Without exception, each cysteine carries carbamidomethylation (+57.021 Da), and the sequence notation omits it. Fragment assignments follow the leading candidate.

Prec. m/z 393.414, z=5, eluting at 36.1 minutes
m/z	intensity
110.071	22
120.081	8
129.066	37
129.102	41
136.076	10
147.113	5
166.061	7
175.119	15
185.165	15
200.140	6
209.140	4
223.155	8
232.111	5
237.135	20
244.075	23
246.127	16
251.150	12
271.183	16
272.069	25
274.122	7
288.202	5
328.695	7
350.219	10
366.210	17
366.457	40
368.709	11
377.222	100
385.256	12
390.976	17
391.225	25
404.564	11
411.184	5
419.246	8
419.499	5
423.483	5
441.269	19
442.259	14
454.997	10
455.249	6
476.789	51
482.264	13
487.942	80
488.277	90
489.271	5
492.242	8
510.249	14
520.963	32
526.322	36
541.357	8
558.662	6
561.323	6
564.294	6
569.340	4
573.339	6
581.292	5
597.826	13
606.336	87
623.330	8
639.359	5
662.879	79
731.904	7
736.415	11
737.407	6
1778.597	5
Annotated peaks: [(175.119, "y1 +R"), (288.202, "y2 +L"), (385.256, "y3 +P"), (541.357, "y4 +R"), (271.183, "y4++"), (328.695, "y5++ +D"), (377.222, "y6++ +P"), (441.269, "y7++ +K"), (476.789, "y8++ +A"), (526.322, "y9++ +V"), (606.336, "y10++ +C"), (404.564, "y10+++"), (662.879, "y11++ +L"), (442.259, "y11+++"), (487.942, "y12+++ +H"), (520.963, "y13+++ +V"), (558.662, "y14+++ +I"), (639.359, "y5-NH3"), (736.415, "y6-NH3"), (368.709, "y6-NH3++"), (597.826, "y10-NH3++"), (272.069, "b2-H2O"), (200.140, "int(AK)"), (209.140, "int(VH-CO)"), (223.155, "int(HL-CO)"), (237.135, "int(VH)"), (246.127, "int(CI-CO)"), (251.150, "int(HL)"), (274.122, "int(CI)"), (350.219, "int(IVH)"), (411.184, "int(HLC)"), (510.249, "int(CIVH)"), (110.071, "immonium H"), (488.277, "y12+++ 13C")]
Potential peptides:
  ECIVHLCVAKPDRPLR, probability 0.99
Elemental formula: C84H143N27O23S2 | Calculated mass: 1962.0292 Da | Intensity explained: 70% | Bond coverage: 14 of 15 | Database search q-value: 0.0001 | Precursor neutral mass: 1962.034 Da

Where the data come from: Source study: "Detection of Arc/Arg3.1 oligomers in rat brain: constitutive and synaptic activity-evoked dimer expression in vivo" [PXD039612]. Taxon: Rattus norvegicus. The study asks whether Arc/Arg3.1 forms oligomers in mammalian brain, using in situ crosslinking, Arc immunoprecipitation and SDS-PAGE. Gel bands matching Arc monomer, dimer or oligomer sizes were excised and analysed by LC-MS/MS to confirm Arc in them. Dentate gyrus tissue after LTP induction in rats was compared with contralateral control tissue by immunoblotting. The digesting enzyme was trypsin. Spectra from Orbitrap Exploris 480, fragmentation method HCD.